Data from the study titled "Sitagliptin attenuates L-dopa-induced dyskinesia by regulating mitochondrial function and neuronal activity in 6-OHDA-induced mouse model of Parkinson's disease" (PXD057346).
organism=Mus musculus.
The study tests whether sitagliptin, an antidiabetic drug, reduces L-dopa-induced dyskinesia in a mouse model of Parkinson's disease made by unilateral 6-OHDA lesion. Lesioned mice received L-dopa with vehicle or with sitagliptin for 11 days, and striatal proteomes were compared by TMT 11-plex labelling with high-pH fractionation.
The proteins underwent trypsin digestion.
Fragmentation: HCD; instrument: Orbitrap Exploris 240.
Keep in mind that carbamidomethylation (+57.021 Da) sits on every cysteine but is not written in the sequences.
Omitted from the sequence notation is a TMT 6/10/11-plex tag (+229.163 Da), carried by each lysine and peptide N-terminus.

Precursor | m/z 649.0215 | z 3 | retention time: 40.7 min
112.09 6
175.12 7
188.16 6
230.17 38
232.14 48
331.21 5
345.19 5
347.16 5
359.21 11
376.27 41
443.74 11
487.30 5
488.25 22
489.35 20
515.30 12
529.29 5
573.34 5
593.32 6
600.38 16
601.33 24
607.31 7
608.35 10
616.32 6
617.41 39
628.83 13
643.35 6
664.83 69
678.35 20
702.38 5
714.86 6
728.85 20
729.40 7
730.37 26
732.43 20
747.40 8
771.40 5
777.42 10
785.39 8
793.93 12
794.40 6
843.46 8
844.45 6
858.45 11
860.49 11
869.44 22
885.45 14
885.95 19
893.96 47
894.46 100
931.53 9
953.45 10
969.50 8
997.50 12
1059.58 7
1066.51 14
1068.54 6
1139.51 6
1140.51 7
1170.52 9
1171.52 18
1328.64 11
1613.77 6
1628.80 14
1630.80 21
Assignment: EELERQAQDQIK (prob. 0.99)
Modified residues: only the fixed ones
Elemental formula: C77[13C]8H143N21[15N]2O28
Bonds covered: 11 of 11
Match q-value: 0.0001
Organism: Mus musculus
Explained peaks: immonium R-NH3 (112.09), tag ion (230.17), a1+ (331.21), b1+ (359.21), y1+ (376.27), b5++ (443.74), b2+ (488.25), y2+ (489.35), a3+ (573.34), y3-NH3+ (600.38), b3+ (601.33), b8++ (607.31), y8++ (608.35), y3+ (617.41), prec-NH3+++ (643.35), b9++ (664.83), a4+ (702.38), b10++ (728.85), y10++ (729.40), b4+ (730.37), y4+ (732.43), b11++ (785.39), y11++ (793.93), y5-NH3+ (843.46), y5+ (860.49), b5-NH3+ (869.44), y6+ (931.53), b6-NH3+ (997.50), y7+ (1059.58), b7-NH3+ (1068.54), b9+ (1328.64)